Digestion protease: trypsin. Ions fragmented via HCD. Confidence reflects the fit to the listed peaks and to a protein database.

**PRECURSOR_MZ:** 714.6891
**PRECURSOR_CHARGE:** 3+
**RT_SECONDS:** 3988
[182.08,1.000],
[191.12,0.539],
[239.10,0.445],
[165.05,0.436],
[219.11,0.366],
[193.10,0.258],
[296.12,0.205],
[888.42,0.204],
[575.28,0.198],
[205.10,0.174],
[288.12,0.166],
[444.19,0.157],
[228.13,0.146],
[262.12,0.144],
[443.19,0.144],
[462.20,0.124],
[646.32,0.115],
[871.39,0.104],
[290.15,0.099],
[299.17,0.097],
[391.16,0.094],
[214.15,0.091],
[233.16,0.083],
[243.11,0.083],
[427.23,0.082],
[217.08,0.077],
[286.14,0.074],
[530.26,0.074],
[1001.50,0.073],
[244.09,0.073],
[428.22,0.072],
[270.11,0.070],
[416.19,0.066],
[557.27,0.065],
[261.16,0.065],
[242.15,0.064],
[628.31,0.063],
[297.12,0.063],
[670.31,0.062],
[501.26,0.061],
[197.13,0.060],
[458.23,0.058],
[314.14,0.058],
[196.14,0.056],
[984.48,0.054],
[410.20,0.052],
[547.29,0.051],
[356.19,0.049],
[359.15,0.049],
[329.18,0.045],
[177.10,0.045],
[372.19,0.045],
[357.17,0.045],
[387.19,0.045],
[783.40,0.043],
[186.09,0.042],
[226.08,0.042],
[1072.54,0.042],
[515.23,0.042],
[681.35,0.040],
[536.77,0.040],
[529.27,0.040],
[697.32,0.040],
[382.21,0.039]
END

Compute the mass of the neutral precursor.
2141.045 Da, from (m/z − 1.00728) × 3.

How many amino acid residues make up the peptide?
It has 21 residues.

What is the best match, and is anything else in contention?
AFAGDIANQLATDAVQIFGGY [0.99]

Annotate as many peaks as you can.
internal FG-28 = 177.10, y1 = 182.08, internal AN = 186.09, a2 = 191.12, internal FG = 205.10, internal QL-28 = 214.15, internal TD = 217.08, b2 = 219.11, internal VQ = 228.13, internal IF-28 = 233.16, y2 = 239.10, internal QL = 242.15, internal NQ = 243.11, internal AGD = 244.09, internal IF = 261.16, internal FGG = 262.12, internal ATD-18 = 270.11, internal GDI = 286.14, internal ATD = 288.12, b3 = 290.15, y3 = 296.12, internal IAN = 299.17, internal ANQ = 314.14, internal NQL = 356.19, internal AGDI = 357.17, internal ATDA = 359.15, internal TDAV = 387.19, internal FAGD = 391.16, internal IANQ = 427.23, y4 = 443.19, b5-18 = 444.19, b5 = 462.20, a6 = 547.29, b6-18 = 557.27, b6 = 575.28, b7-18 = 628.31, b7 = 646.32, y7 = 783.40, b9-17 = 871.39, b9 = 888.42, b10-17 = 984.48, b10 = 1001.50, b11 = 1072.54